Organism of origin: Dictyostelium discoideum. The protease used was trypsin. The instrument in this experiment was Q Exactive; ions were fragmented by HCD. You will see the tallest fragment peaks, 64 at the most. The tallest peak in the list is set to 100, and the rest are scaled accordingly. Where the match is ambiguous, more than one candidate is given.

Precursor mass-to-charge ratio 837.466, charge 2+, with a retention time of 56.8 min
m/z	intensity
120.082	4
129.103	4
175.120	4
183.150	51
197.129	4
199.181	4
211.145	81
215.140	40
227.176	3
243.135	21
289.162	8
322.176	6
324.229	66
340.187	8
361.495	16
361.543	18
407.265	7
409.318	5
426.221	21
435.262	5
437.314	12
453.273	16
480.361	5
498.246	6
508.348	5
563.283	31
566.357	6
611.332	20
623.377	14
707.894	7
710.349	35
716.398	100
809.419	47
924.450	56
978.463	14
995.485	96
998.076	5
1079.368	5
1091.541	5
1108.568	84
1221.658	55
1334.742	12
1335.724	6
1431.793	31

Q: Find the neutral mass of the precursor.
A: The neutral mass is 1672.917 Da, from (m/z − 1.00728) × 2.

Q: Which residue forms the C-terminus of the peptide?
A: R (arginine).

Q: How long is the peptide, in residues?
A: 14 amino acid residues.

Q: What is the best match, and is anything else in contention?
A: EIPLLLADVFHHNR
How sure: 99%

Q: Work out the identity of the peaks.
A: 175.120 y1 | 289.162 y2 | 426.221 y3 | 563.283 y4 | 710.349 y5 | 809.419 y6 | 924.450 y7 | 995.485 y8 | 498.246 y8^2+ | 1108.568 y9 | 1221.658 y10 | 611.332 y10^2+ | 1334.742 y11 | 1431.793 y12 | 716.398 y12^2+ | 243.135 b2 | 340.187 b3 | 453.273 b4 | 566.357 b5 | 978.463 y8-NH3 | 1091.541 y9-NH3 | 707.894 y12-NH3^2+ | 322.176 b3-H2O | 435.262 b4-H2O | 215.140 a2 | 183.150 int IP-CO | 199.181 int LL-CO | 211.145 int IP | 227.176 int LL | 324.229 int IPL | 437.314 int IPLL | 508.348 int PLLLA | 623.377 int PLLLAD | 120.082 Imm-F